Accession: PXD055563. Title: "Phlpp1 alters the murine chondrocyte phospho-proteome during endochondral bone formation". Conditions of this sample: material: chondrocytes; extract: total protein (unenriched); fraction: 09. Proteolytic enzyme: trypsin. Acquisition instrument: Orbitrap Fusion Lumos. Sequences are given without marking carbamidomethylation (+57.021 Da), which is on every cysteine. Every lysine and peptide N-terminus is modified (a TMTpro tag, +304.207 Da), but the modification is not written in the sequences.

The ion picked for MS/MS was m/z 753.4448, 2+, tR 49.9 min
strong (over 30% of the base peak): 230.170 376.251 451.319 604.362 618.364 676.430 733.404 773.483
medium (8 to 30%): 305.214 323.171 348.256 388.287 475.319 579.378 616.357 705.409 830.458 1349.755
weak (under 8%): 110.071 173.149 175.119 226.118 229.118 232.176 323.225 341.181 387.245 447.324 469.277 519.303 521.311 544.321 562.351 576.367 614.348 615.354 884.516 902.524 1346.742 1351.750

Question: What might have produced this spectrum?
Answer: AVEEPPQK
Conf.: 99%

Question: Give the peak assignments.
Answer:
ion	m/z
internal PQ	226.118
internal VE	229.118
whole tag	305.214
internal PPQ	323.171
a1	348.256
b1	376.251
y4^2	387.245
a2	447.324
y1	451.319
b2	475.319
y2-NH3	562.351
a3	576.367
y2	579.378
b3	604.362
y3	676.430
a4	705.409
b4	733.404
y4	773.483
b5	830.458
y5-H2O	884.516
y5	902.524

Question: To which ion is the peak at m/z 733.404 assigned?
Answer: It is b4 at m/z 733.404: the first 4 residues (AVEE), charge 1+.